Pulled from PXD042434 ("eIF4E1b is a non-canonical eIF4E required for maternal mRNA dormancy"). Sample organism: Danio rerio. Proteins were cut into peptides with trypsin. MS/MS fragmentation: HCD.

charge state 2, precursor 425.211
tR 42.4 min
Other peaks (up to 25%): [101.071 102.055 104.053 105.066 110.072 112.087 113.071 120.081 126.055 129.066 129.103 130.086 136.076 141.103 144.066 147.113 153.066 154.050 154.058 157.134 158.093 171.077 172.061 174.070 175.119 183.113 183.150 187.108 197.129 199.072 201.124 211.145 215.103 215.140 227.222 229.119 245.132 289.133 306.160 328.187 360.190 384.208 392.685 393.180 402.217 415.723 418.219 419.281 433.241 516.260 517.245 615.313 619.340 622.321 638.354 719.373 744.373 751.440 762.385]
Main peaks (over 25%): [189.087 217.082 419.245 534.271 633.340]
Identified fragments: immonium E = 102.055, immonium M = 104.053, immonium R-NH3 = 112.087, y1-NH3 = 158.093, y1 = 175.119, int(VD-CO) = 187.108, a2 = 189.087, b2-H2O = 199.072, int(EV-CO) = 201.124, int(VD) = 215.103, b2 = 217.082, int(EV) = 229.119, int(LM) = 245.132, y2-NH3 = 289.133, y2 = 306.160, int(VDL) = 328.187, y3-NH3 = 402.217, y3 = 419.245, y4-H2O = 516.260, y4-NH3 = 517.245, y4 = 534.271, y5 = 633.340, y6-H2O = 744.373, y6 = 762.385
Top hit: SEVDLMR
Conf.: 99%
Other candidates: none
PTMs: none
Chemical formula: C34H60N10O13S
Calculated monoisotopic mass: 848.4062 Da
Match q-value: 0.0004
Protein match: GMP reductase (gmpr2, Q1RLT1)
Position in protein: 28-34
Organism: Danio rerio
Observed mass: 848.407 Da
Residues whose order the peaks leave open: none